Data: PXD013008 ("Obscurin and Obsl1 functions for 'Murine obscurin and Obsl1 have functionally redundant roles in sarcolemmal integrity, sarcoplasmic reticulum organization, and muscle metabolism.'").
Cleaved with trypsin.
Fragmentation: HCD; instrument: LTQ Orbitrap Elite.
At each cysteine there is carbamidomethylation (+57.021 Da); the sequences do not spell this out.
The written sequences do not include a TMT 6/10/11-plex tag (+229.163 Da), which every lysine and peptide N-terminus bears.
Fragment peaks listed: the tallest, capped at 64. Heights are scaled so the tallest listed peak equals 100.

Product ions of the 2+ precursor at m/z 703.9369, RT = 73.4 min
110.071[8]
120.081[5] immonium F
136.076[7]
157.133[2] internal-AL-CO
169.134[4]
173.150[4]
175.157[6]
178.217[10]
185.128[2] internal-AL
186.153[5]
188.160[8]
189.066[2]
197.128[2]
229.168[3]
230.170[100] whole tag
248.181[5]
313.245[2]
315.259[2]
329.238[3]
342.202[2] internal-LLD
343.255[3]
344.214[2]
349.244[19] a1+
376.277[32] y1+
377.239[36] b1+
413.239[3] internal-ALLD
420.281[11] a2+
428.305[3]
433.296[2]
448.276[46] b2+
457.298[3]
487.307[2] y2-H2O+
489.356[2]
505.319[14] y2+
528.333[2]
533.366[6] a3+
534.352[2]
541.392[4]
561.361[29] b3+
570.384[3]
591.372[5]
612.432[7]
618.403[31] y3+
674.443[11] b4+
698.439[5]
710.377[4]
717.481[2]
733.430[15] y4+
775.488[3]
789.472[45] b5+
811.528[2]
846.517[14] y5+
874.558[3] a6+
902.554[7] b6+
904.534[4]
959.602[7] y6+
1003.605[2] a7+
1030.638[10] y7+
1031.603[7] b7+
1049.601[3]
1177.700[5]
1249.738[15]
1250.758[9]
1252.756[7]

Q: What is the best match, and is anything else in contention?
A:
#1 FALLDLEK 0.99

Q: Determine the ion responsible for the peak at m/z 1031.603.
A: The peak at m/z 1031.603 is the ion b7+, which here means the first 7 residues (FALLDLE), charge 1+.

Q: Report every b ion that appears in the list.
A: b1, b2, b3, b4, b5, b6 and b7.